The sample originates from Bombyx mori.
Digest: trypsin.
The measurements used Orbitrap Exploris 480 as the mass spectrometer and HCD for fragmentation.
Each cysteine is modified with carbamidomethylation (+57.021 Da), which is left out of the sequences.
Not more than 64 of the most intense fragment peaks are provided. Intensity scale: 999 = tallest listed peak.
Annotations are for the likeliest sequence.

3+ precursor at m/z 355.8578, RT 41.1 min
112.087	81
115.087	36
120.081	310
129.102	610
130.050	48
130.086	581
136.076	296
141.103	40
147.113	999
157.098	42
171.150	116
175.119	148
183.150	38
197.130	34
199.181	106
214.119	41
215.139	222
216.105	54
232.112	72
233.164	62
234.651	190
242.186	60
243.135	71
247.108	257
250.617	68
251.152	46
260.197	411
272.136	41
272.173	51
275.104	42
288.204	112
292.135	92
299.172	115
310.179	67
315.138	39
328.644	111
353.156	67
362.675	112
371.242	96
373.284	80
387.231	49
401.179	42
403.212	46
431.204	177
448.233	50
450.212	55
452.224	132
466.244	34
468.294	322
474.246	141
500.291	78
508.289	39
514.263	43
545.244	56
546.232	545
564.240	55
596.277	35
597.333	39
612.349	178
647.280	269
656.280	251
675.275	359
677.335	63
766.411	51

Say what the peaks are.
y1 147.113; y2 260.197; y3 373.284; y6++ 387.231; b4 564.240; y1-H2O 129.102; y1-NH3 130.086; y2-H2O 242.186; b2-H2O 275.104; b3-H2O 431.204; b3-H2O++ 216.105; b4-H2O 546.232; b5-H2O 675.275; internal RDE 401.179; internal RDEL 514.263; imm R-NH3 112.087; imm Y 136.076

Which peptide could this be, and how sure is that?
EYRDELIK
Match confidence: 99%
Other possibilities: n/a

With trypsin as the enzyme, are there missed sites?
The sequence shows 1: after R3.

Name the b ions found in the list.
b4.